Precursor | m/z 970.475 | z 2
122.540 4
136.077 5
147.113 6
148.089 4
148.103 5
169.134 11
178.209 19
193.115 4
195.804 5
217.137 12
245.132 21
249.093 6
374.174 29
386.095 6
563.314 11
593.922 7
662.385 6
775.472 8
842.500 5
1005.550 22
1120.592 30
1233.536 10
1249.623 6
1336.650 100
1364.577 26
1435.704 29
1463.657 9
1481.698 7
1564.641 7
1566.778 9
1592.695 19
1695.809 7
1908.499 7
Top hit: LMEMVSEDTELVSTLSR
Posterior probability: 99%
Matched intensity: 63%; Observed mass: 1938.935 Da; Order taken from the database: L1-M2, T9-E10, S13-R17
Peak labels:
ion	m/z
a2	217.137
b2	245.132
b3	374.174
y5	563.314
y6	662.385
y7	775.472
y9	1005.550
y10	1120.592
y11	1249.623
y12	1336.650
y13	1435.704
y14	1566.778
y15	1695.809

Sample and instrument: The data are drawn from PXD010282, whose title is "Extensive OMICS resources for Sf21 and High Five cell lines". Species listed for the study: Spodoptera frugiperda and Trichoplusia ni. Sample conditions: strain: High Five; material: cells; extract: tryptic peptides, high pH reversed-phase prefractionated; method: MaxQuant Andromeda peak list, HCD FTMS. Digestion enzyme: trypsin. Note that fragments of known charge are reported as if singly charged.